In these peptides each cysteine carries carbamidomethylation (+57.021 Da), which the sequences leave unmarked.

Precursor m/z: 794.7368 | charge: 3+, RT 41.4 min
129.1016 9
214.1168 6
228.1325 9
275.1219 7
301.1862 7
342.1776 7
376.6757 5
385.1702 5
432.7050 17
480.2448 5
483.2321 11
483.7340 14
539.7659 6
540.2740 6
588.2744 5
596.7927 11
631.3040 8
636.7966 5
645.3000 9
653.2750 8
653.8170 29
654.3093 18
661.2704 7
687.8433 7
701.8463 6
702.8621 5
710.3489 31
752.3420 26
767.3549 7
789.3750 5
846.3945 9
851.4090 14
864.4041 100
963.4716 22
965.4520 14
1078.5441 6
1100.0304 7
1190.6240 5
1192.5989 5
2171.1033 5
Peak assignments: y8 (864.4041); b12 2+ (710.3489); b11 2+ (653.8170); b6 (752.3420); y9 (963.4716); y8 2+ (432.7050); b8 (965.4520); b7 (851.4090); b10 2+ (596.7927); b8 2+ (483.2321); y1-H2O (129.1016); b11-NH3 2+ (645.3000); y8-H2O (846.3945); int NL (228.1325); b5 (653.2750); int NLN (342.1776); b2 (275.1219); y7 (767.3549); b12-NH3 2+ (701.8463); b9 2+ (539.7659); int VN (214.1168); b9 (1078.5441); y4 (480.2448); b10-NH3 2+ (588.2744); int PGTE (385.1702); b10 (1192.5989); b6 2+ (376.6757)
Plausible peptides:
1. HHNTYVVNLNNLVPGTEFEGK	good, 90%
Theoretical neutral mass: 2381.1764 Da
Precursor mass error: +5.1 ppm
Intensity explained: 79%
Backbone bonds with an ion: 12 of 20
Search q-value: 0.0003
Observed mass: 2381.189 Da
Order taken from the database: N3-Y5, G15-E17, F18-K21

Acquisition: Proteins were proteolysed with trypsin. The instrument in this experiment was Orbitrap Exploris 480; ions were fragmented by HCD.